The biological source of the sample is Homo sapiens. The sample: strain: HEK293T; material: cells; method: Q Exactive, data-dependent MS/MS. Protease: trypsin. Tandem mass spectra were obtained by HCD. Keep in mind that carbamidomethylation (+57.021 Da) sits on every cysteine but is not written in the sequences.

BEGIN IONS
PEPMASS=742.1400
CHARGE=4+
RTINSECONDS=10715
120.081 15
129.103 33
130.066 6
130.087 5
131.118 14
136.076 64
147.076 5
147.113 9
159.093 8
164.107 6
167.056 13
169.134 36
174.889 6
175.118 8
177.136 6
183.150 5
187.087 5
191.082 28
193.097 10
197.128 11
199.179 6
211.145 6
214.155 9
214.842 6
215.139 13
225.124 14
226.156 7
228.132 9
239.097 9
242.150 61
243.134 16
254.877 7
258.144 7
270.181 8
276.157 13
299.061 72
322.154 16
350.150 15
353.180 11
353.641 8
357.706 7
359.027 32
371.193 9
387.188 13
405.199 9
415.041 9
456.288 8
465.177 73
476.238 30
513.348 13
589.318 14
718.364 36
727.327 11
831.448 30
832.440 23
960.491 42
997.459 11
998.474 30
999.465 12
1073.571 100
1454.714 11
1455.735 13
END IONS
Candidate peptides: {"IQPKEEDQKPLTSSNPVLELELAEEK at M+1": "60%", "IQPKEEDQKPLTSSN[Deamidated]PVLELELAEEK": "15%", "IQPKEEDQ[Deamidated]KPLTSSNPVLELELAEEK": "10%"}
Precursor neutral mass: 2964.531 Da (M+1 peak)
Peak assignments for the leading candidate: 147.113 y1 +K, 276.157 y2 +E, 405.199 y3 +E, 476.238 y4 +A, 589.318 y5 +L, 718.364 y6 +E, 831.448 y7 +L, 960.491 y8 +E, 1073.571 y9 +L, 242.150 b2 +IQ, 129.103 y1-H2O, 130.087 y1-NH3, 258.144 y2-H2O, 130.066 y2-NH3^2, 387.188 y3-H2O, 225.124 b2-NH3, 214.155 a2, 727.327 int. PKEEDQ